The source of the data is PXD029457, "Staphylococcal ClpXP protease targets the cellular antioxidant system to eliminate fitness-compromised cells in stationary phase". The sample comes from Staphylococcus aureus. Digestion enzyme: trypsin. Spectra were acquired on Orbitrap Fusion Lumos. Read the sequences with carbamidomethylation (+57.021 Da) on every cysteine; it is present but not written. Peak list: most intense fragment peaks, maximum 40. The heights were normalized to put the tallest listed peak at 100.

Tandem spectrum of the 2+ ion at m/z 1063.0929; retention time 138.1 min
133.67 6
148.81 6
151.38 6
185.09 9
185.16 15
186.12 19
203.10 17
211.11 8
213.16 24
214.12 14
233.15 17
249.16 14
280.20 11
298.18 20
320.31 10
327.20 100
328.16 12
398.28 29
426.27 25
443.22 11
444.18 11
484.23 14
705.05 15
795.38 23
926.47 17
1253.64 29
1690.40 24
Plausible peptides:
1. LVNVPALSDVETINNVLTTL (60%)
2. another sequence or form (40%)
Observed mass: 2124.171 Da
Fragment assignments: [(233.15, "y2 +TL"), (213.16, "b2 +LV"), (327.20, "b3 +N"), (426.27, "b4 +V"), (185.16, "a2"), (398.28, "a4"), (328.16, "int. NNV")]